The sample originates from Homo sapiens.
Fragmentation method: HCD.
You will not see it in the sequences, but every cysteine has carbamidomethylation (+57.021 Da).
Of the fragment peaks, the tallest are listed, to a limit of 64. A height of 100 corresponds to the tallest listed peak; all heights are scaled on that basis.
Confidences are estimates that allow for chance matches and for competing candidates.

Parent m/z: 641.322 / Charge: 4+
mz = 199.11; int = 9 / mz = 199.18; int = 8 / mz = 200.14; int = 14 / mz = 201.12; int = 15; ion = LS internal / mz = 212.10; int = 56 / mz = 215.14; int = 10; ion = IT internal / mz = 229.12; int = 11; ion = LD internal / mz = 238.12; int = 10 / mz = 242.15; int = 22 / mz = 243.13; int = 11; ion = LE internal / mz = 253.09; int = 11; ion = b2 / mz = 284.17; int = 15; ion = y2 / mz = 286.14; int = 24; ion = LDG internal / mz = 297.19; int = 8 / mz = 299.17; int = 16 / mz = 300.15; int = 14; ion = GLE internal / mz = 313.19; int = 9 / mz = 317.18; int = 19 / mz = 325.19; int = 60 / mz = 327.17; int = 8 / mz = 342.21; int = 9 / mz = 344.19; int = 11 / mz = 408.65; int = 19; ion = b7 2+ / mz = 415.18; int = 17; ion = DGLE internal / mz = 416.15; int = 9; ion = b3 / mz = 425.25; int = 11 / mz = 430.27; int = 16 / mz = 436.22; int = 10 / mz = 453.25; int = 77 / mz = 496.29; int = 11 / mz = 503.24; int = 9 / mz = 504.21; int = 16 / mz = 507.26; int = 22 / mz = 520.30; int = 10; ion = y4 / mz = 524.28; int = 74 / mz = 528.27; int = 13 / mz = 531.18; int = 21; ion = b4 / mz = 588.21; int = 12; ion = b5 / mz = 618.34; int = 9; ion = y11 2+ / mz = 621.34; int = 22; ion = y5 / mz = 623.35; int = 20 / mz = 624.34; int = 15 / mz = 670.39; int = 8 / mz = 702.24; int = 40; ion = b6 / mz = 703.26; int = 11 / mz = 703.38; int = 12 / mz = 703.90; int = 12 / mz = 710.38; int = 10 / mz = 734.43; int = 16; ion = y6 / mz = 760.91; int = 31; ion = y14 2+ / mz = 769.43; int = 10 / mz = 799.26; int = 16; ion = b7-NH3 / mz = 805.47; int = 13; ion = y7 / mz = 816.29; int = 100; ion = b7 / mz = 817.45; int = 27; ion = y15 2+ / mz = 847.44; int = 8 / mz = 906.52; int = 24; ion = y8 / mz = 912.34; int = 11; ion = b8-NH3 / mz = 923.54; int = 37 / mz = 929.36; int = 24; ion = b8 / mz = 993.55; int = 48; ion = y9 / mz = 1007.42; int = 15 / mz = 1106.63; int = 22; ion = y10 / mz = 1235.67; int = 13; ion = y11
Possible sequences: {"HDYDGNNLLDGLELSTAITHVHK": "99%"}
Elemental formula: C111H172N32O38
Calculated monoisotopic mass: 2561.2510 Da
Matched intensity: 48%
Bonds covered: 17 of 22
Protein match: Multiple coagulation factor deficiency protein 2 (MCFD2, Q8NI22)
Protein positions: 80-102